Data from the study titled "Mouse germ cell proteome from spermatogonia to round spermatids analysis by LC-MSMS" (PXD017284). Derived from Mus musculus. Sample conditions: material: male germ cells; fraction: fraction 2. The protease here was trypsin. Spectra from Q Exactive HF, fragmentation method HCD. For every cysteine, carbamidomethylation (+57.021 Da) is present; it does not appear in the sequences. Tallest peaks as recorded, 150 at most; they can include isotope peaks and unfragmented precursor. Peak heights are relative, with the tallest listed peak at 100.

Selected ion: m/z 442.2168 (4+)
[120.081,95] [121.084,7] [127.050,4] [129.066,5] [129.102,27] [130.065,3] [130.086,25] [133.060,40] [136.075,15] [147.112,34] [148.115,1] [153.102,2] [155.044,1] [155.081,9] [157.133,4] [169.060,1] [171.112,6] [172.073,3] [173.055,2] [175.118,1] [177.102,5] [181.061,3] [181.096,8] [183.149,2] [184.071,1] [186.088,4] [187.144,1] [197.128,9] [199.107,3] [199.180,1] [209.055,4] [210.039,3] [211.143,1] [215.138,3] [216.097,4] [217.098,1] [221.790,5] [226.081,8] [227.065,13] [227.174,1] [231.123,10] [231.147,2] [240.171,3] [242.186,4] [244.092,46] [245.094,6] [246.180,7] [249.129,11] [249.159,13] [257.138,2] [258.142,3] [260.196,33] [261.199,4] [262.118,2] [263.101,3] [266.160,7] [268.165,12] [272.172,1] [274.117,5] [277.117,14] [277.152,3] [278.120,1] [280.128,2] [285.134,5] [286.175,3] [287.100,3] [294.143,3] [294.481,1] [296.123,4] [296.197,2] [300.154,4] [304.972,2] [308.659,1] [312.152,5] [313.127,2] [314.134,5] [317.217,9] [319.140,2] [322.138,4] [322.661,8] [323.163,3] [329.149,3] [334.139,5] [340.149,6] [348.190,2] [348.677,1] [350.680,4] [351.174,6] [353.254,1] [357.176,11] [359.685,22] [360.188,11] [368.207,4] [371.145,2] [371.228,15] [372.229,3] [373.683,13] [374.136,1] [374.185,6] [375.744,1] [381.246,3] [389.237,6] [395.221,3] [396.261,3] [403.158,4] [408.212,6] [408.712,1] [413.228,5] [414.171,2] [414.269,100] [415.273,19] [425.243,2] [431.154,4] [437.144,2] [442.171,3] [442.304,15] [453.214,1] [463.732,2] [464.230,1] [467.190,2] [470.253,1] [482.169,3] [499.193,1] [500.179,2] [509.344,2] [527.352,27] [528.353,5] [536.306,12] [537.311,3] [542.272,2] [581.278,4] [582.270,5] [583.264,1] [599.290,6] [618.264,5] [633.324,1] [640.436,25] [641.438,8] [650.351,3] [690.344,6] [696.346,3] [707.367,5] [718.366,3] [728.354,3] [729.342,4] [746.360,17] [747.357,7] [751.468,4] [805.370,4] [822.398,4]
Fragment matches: 120.081 imm F; 121.084 imm F isotope; 129.102 y1-H2O; 130.086 y1-NH3; 147.112 y1; 148.115 y1 isotope; 242.186 y2-H2O; 260.196 y2; 261.199 y2 isotope; 266.160 b2; 287.100 DGN internal; 296.123 PTD-H2O internal; 314.134 PTD internal; 319.140 GNF internal; 334.139 FEG internal; 371.228 y3-H2O; 372.229 y3-H2O isotope; 373.683 b6++; 374.185 b6++ isotope; 389.237 y3; 395.221 b3-H2O; 413.228 b3; 463.732 b8-H2O++; 464.230 b8-H2O++ isotope; 536.306 y4; 537.311 y4 isotope; 542.272 b4; 581.278 b5-H2O; 582.270 b5-NH3; 599.290 b5; 633.324 y5-NH3; 650.351 y5; 690.344 y6-NH3; 707.367 y6; 718.366 a6; 728.354 b6-H2O; 746.360 b6; 747.357 b6 isotope; 805.370 y7-NH3; 822.398 y7
Ranking:
  KHFEGFPTDGNFELK [99%]
Mods: none | Molecular formula: C82H116N20O24 | Monoisotopic mass: 1764.8471 Da | Precursor mass error: -5.1 ppm | Intensity explained: 36% | Backbone bonds with an ion: 12 of 14 | From protein: Prostaglandin reductase 1 (Ptgr1, Q91YR9) | Protein positions: 11-25 | Taxon: Mus musculus